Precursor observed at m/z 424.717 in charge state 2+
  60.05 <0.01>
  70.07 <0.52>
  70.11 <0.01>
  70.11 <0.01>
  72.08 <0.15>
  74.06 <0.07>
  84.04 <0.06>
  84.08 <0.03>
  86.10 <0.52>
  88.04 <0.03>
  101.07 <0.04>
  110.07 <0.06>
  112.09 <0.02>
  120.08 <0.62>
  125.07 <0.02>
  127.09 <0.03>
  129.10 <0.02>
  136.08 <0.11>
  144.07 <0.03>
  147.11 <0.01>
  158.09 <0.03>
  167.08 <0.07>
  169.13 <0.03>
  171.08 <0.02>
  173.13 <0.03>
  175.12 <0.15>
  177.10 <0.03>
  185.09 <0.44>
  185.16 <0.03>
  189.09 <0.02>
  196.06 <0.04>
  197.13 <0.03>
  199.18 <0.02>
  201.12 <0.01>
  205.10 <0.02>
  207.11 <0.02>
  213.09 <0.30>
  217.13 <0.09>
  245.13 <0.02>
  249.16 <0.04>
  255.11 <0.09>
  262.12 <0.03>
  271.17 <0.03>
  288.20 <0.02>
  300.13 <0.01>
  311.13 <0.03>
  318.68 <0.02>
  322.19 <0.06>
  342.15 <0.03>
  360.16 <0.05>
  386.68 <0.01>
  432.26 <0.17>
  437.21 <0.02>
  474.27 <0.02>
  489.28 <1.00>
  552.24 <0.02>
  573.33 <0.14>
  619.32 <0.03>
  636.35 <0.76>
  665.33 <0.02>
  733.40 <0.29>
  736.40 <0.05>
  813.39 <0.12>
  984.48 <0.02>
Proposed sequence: DPFGGSLR - firm
Theoretical neutral mass: 847.4188 Da
Matched intensity: 77%
Bond coverage: 6 of 7
Order not fixed by the main ion series: G5-S6
Peak identities: 175.12 y1 | 288.20 y2 | 432.26 y4 | 489.28 y5 | 636.35 y6 | 318.68 y6++ | 733.40 y7 | 213.09 b2 | 360.16 b3 | 158.09 y1-NH3 | 271.17 y2-NH3 | 619.32 y6-NH3 | 342.15 b3-H2O | 88.04 a1 | 185.09 a2 | 173.13 internal-SL-CO | 177.10 internal-FG-CO | 201.12 internal-SL | 205.10 internal-FG | 217.13 internal-PF-CO | 245.13 internal-PF | 262.12 internal-FGG | 60.05 immonium S | 70.07 immonium P | 86.10 immonium L/I | 112.09 immonium R-NH3 | 120.08 immonium F

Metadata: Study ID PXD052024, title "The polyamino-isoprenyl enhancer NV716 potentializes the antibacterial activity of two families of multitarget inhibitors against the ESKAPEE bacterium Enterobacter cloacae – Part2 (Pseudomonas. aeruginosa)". The sample derives from Pseudomonas aeruginosa BWHPSA046. Recorded for this sample: strain: PAO1; material: total cell lysate; extract: streptavidin enrichment of desthiobiotin-clicked proteins. The protease here was trypsin. Data were collected on Q Exactive Plus. The software merged each recognised isotope cluster into one peak at charge 1.